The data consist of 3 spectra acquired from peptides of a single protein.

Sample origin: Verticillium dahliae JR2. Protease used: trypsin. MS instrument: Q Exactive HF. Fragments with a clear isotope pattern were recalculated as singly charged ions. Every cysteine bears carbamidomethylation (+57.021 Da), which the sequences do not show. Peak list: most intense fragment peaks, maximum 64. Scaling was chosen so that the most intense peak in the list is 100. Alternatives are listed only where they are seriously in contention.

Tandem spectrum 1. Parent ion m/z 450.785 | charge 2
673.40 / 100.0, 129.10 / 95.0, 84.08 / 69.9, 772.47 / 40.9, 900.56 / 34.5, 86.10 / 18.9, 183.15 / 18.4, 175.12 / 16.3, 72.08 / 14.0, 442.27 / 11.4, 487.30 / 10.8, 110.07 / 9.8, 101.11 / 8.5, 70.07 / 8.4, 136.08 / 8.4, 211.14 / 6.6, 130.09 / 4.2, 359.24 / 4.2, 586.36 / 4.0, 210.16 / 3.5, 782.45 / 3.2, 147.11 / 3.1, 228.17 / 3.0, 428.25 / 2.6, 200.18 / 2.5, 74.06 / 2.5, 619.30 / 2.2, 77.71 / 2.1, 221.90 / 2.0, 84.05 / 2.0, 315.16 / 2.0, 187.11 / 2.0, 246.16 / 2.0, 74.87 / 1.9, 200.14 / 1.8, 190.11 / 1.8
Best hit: KVSVQLAR
Estimated probability: 0.99
Could also be: -
Fragment ions:
- y1, 175.12
- y2, 246.16
- y3, 359.24
- y4, 487.30
- y5, 586.36
- y6, 673.40
- y7, 772.47
- b2, 228.17
- b2-H2O, 210.16
- b2-NH3, 211.14
- a1, 101.11
- a2, 200.18
- precursor-NH3^2, 442.27
- precursor, 900.56
- internal VS, 187.11
- internal SVQ, 315.16
- internal SVQL, 428.25
- immonium V, 72.08
- immonium Q-NH3, 84.05
- immonium K-NH3, 84.08
- immonium L/I, 86.10

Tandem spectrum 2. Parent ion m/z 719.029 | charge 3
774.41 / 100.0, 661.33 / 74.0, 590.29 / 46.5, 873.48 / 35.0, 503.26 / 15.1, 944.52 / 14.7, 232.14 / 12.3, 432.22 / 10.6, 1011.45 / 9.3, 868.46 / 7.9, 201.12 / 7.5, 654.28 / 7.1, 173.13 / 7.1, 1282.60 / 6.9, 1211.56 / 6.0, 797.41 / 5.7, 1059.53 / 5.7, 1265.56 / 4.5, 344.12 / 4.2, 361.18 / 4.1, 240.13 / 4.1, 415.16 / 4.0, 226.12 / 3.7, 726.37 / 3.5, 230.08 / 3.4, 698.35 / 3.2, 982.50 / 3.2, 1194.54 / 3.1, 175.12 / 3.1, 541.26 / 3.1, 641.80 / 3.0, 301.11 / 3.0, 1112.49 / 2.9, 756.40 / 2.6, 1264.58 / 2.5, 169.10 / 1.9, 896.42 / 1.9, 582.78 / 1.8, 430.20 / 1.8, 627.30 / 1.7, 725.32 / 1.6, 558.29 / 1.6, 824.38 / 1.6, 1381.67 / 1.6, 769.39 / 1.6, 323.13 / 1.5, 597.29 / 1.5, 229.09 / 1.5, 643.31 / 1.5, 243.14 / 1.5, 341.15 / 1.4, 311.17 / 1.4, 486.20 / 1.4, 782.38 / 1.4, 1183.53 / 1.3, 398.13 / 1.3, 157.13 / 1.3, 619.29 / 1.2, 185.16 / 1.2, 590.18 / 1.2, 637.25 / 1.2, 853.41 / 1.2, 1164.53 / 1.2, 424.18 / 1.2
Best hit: VTDNKPAAANNDAVLASAAEGR
Estimated probability: 0.99
Could also be: -
Fragment ions:
- y1, 175.12
- y2, 232.14
- y3, 361.18
- y4, 432.22
- y5, 503.26
- y6, 590.29
- y7, 661.33
- y8, 774.41
- y9, 873.48
- y10, 944.52
- y11, 1059.53
- b2, 201.12
- b4, 430.20
- b5, 558.29
- b7, 726.37
- b8, 797.41
- b9, 868.46
- b10, 982.50
- b12, 1211.56
- b13, 1282.60
- b13^2, 641.80
- b14, 1381.67
- y7-H2O, 643.31
- y8-H2O, 756.40
- b5-NH3, 541.26
- b12-NH3, 1194.54
- b13-H2O, 1264.58
- b13-NH3, 1265.56
- a2, 173.13
- internal PA, 169.10
- internal NN, 229.09
- internal DN, 230.08
- internal PAA, 240.13
- internal NK, 243.14
- internal NDA, 301.11
- internal PAAA, 311.17
- internal NND, 344.12
- internal ANND, 415.16

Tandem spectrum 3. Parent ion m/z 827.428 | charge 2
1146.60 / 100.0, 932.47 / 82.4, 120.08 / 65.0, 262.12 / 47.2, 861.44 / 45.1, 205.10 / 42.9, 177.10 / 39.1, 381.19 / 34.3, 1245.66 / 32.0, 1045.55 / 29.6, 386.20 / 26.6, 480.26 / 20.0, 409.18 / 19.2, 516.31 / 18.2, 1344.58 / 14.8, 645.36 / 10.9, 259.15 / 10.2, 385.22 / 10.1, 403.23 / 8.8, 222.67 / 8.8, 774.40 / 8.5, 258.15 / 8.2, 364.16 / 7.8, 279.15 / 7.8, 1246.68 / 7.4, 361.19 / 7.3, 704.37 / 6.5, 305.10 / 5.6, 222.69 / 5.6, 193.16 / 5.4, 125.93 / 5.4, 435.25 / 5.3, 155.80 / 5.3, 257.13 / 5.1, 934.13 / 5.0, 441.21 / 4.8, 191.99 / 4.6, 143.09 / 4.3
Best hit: GFGFVTLASEELQQK
Estimated probability: 0.99
Could also be: -
Fragment ions:
- y3, 403.23
- y4, 516.31
- y5, 645.36
- y6, 774.40
- y7, 861.44
- y8, 932.47
- y9, 1045.55
- y10, 1146.60
- y11, 1245.66
- b2, 205.10
- b3, 262.12
- b4, 409.18
- y2-NH3, 258.15
- y3-H2O, 385.22
- y3-NH3, 386.20
- b7-H2O, 704.37
- a2, 177.10
- a4, 381.19
- internal QQ, 257.13
- immonium F, 120.08

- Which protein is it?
  RRM domain-containing protein (BJF96_g2511, A0A2J8FCL4).

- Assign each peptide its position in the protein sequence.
  VTDNKPAAANNDAVLASAAEGR (28-49), KVSVQLAR (118-125), GFGFVTLASEELQQK (288-302).

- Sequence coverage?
  12% coverage, from 45 of 381 residues.